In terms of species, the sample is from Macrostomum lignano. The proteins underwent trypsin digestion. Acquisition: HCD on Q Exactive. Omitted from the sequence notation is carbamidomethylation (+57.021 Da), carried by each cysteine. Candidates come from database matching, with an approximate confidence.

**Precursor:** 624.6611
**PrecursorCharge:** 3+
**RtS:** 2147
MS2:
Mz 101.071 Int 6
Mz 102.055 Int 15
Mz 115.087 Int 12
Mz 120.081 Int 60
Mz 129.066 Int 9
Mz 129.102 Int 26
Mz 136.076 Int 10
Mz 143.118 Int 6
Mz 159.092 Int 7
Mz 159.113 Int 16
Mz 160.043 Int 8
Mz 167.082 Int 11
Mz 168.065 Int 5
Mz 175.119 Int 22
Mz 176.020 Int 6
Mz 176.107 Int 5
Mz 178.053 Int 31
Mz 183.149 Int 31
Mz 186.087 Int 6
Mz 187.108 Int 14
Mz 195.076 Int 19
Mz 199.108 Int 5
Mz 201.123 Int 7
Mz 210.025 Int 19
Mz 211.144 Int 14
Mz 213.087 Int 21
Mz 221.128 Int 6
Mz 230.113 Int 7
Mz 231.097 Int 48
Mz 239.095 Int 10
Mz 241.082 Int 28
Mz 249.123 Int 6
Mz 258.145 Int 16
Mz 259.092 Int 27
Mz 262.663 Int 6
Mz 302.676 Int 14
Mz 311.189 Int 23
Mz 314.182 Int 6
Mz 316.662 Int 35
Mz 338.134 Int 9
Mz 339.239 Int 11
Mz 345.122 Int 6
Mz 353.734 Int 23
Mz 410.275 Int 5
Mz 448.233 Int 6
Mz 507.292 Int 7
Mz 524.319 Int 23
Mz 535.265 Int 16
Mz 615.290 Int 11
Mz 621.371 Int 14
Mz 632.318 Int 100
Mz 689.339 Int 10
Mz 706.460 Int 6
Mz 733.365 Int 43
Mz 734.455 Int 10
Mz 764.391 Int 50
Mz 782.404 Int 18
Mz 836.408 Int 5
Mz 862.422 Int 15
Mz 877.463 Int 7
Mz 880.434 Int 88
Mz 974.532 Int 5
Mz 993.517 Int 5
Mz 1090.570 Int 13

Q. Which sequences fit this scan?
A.
1) EEPLKANPLFTPSCIR | 99%

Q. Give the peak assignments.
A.
* 175.119 = y1
* 448.233 = y3
* 535.265 = y4
* 632.318 = y5
* 316.662 = y5++
* 733.365 = y6
* 880.434 = y7
* 993.517 = y8
* 1090.570 = y9
* 259.092 = b2
* 782.404 = b7
* 615.290 = y5-NH3
* 241.082 = b2-H2O
* 338.134 = b3-H2O
* 764.391 = b7-H2O
* 862.422 = b8-NH3
* 974.532 = b9-H2O
* 102.055 = a1
* 231.097 = a2
* 183.149 = int PL-CO
* 186.087 = int AN
* 199.108 = int TP
* 211.144 = int PL
* 221.128 = int FT-CO
* 249.123 = int FT
* 314.182 = int KAN
* 339.239 = int PLK
* 345.122 = int PSC
* 410.275 = int PLKA
* 524.319 = int PLKAN
* 621.371 = int PLKANP
* 120.081 = imm. F

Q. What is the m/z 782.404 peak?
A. At m/z 782.404: b7, corresponding to the first 7 residues (EEPLKAN), charge 1+.

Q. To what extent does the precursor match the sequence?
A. The calculated m/z equals 624.6610; accordingly, the error equals +0.2 ppm.

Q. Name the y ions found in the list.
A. y1, y3, y4, y5, y6, y7, y8 and y9.